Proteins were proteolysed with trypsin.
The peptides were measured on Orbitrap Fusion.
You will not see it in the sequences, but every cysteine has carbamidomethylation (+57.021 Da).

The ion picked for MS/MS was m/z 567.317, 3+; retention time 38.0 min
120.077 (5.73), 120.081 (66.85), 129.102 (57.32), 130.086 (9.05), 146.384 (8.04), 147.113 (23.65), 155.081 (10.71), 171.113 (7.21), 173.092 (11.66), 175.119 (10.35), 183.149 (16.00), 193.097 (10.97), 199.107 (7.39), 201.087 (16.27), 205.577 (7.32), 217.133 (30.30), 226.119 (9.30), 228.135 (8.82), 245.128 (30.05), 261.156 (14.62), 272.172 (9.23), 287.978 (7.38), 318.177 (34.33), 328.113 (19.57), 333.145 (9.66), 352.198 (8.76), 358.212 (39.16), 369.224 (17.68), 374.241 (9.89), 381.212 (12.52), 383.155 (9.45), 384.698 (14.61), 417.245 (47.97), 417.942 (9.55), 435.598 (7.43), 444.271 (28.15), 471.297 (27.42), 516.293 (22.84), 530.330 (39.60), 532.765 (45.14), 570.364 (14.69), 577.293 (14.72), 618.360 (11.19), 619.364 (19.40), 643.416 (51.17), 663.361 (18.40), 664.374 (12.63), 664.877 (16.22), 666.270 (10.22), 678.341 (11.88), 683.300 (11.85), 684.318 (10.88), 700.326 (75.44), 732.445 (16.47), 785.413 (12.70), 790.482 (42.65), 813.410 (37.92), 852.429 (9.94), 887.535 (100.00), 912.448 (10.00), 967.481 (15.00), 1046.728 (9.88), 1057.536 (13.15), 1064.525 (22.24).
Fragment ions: 120.081 (imm. F), 129.102 (y_1-H2O+), 130.086 (y_1-NH3+), 147.113 (y_1+), 217.133 (int. PF-CO), 228.135 (int. NI), 245.128 (int. PF), 261.156 (y_2+), 318.177 (y_3+), 358.212 (int. IPF), 374.241 (int. FLL), 417.245 (y_4+), 444.271 (y_8++), 471.297 (int. IPFL), 530.330 (y_5+), 570.364 (int. PFLLV), 577.293 (b_10-NH3++), 643.416 (y_6+), 683.300 (b_6-NH3+), 700.326 (b_6+), 785.413 (a_7+), 790.482 (y_7+), 813.410 (b_7+), 887.535 (y_8+), 1057.536 (b_9+)
Peptide call: VKNDENIPFLLVGNK, confident, 99%
Calculated mass: 1698.9305 Da
Explained intensity: 62%
Backbone bonds with an ion: 9 of 14
Observed mass: 1698.929 Da